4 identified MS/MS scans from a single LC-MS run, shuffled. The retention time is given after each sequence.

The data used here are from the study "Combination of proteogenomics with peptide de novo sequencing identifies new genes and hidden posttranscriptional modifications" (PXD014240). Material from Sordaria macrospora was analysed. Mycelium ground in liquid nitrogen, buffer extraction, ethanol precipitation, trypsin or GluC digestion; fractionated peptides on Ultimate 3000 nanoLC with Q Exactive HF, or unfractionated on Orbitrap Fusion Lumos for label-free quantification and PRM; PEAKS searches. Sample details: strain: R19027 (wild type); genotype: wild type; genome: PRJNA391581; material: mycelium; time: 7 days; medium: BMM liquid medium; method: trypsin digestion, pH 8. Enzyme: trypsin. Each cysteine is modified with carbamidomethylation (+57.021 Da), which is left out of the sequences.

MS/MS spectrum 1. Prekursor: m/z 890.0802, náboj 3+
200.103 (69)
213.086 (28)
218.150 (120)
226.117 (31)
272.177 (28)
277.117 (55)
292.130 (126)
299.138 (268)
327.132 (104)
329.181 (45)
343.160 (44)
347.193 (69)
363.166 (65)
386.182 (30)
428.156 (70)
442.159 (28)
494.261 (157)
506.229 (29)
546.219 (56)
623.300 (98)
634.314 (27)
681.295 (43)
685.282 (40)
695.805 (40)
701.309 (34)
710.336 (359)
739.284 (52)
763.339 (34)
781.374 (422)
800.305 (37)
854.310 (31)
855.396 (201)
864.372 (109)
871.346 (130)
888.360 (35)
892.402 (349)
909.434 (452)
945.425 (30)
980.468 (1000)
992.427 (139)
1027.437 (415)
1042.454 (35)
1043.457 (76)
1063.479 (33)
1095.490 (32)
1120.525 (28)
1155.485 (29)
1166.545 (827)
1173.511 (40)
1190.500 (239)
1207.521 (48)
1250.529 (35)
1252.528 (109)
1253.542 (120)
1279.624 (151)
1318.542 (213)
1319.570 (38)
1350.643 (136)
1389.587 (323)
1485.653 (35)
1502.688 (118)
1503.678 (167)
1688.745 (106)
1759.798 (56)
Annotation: 218.15 -> y2 +AK | 347.19 -> y3 +E | 494.26 -> y4 +F | 623.30 -> y5 +E | 710.34 -> y6 +S | 781.37 -> y7 +A | 909.43 -> y8 +Q | 980.47 -> y9 +A | 1166.55 -> y10 +W | 1279.62 -> y11 +L | 1350.64 -> y12 +A | 327.13 -> b2 +YY | 442.16 -> b3 +D | 685.28 -> b5 +DK | 800.31 -> b6 +D | 871.35 -> b7 +A | 1027.44 -> b8 +K[Formyl] | 1190.50 -> b9 +Y | 1318.54 -> b10 +Q | 1389.59 -> b11 +A | 1502.69 -> b12 +L | 1688.75 -> b13 +W | 1759.80 -> b14 +A | 329.18 -> y3-18 | 892.40 -> y8-17 | 854.31 -> b7-17 | 1485.65 -> b12-17 | 299.14 -> a2 | 200.10 -> QA internal | 277.12 -> EF internal | 292.13 -> YQ internal | 343.16 -> DAK[Formyl] internal | 363.17 -> YQA internal | 386.18 -> WAQ internal
Call: YYDDKDAK[Formyl]YQALWAQASEFEAK
Confidence: 0.90
RT: 75.0 min

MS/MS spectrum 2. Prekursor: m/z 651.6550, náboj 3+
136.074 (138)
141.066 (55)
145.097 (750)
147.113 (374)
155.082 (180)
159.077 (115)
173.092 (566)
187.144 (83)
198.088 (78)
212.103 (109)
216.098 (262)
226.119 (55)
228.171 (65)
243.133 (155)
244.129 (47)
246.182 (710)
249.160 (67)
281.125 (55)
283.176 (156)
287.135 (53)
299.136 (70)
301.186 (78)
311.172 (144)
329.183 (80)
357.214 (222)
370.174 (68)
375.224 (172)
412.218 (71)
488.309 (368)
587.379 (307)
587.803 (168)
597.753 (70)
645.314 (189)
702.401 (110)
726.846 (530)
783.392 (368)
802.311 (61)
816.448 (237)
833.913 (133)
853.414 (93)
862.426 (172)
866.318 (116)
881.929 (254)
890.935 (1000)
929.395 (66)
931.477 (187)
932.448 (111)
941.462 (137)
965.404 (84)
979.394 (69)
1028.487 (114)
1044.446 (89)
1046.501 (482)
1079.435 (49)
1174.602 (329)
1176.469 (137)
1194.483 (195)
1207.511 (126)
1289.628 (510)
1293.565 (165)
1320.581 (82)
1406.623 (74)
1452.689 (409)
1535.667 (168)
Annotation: 147.11 -> y1 +K | 246.18 -> y2 +V | 375.22 -> y3 +E | 488.31 -> y4 +L | 587.38 -> y5 +V | 702.40 -> y6 +D | 816.45 -> y7 +N | 931.48 -> y8 +D | 1046.50 -> y9 +D | 1174.60 -> y10 +K | 587.80 -> y10(2+) | 1289.63 -> y11 +D | 645.31 -> y11(2+) | 1452.69 -> y12 +Y | 726.85 -> y12(2+) | 783.39 -> y13(2+) +L | 833.91 -> y14(2+) +T | 862.43 -> y15(2+) +G | 890.94 -> y16(2+) +G | 941.46 -> y17(2+) +T | 173.09 -> b2 +AT | 287.14 -> b4 +GG | 228.17 -> y2-18 | 357.21 -> y3-18 | 1028.49 -> y9-18 | 853.41 -> y15-18(2+) | 881.93 -> y16-18(2+) | 932.45 -> y17-18(2+) | 155.08 -> b2-18 | 212.10 -> b3-18 | 370.17 -> b5-18 | 145.10 -> a2 | 141.07 -> TG-18 internal | 159.08 -> TG internal | 198.09 -> TGG-18 internal | 216.10 -> TGG internal | 243.13 -> LE internal | 244.13 -> DK internal | 329.18 -> GGTL internal | 136.07 -> imm. Y
Call: ATGGTLYDKDDNDVLEVK
Confidence: 0.99
RT: 38.8 min

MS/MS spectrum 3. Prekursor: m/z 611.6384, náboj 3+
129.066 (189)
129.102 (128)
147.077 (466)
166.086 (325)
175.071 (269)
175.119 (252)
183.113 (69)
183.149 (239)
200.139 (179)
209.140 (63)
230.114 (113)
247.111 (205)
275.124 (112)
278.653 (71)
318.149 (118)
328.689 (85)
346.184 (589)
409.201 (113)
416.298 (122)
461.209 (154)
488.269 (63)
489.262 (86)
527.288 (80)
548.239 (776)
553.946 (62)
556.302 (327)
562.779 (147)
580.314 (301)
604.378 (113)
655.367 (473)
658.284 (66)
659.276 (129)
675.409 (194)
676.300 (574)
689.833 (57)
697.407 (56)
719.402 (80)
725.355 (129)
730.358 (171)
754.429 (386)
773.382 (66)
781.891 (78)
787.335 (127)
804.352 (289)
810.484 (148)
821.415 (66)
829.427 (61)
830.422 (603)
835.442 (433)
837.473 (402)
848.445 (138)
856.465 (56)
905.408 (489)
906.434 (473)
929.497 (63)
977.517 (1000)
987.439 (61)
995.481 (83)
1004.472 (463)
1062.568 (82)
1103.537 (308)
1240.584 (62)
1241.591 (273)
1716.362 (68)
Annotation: 175.12 -> y1 +R | 346.18 -> y3 +GN | 461.21 -> y4 +N[Deamidated] | 548.24 -> y5 +S | 676.30 -> y6 +Q | 804.35 -> y7 +Q | 905.41 -> y8 +T | 1004.47 -> y9 +V | 1103.54 -> y10 +V | 1240.58 -> y11 +H | 175.07 -> b2 +SS | 730.36 -> b7 | 829.43 -> b8 +V | 658.28 -> y6-18 | 659.28 -> y6-17 | 787.34 -> y7-17 | 987.44 -> y9-17 | 821.42 -> y15-17(2+) | 147.08 -> a2 | 655.37 -> PLAHHV internal
Call: SSPLAHHVVTQQSN[Deamidated]GNR
Confidence: 0.98
RT: 7.2 min

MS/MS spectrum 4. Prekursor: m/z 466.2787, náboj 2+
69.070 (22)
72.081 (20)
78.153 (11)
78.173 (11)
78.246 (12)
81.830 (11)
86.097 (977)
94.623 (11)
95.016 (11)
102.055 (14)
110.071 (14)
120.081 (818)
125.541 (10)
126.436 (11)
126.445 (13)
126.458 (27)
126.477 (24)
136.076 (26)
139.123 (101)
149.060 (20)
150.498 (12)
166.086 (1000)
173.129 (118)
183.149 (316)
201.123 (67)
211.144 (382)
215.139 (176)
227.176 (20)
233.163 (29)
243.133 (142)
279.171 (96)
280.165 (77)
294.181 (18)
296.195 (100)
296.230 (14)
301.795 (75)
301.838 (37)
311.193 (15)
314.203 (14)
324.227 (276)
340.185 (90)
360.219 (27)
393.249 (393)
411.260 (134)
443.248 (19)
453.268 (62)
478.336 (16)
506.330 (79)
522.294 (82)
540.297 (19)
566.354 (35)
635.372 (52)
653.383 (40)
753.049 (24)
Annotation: 166.09 -> y1 +F | 279.17 -> y2 +I | 243.13 -> b2 +LE | 340.19 -> b3 +P | 453.27 -> b4 +I | 566.35 -> b5 +L | 653.38 -> b6 +S | 635.37 -> b6-18 | 215.14 -> a2 | 173.13 -> LS-28 internal | 183.15 -> PI-28 internal | 201.12 -> LS internal | 211.14 -> PI internal | 227.18 -> IL internal | 324.23 -> PIL internal | 411.26 -> PILS internal | 86.10 -> imm. L/I | 102.06 -> imm. E | 120.08 -> imm. F
Call: LEPILSIF
Confidence: 0.99
RT: 104.4 min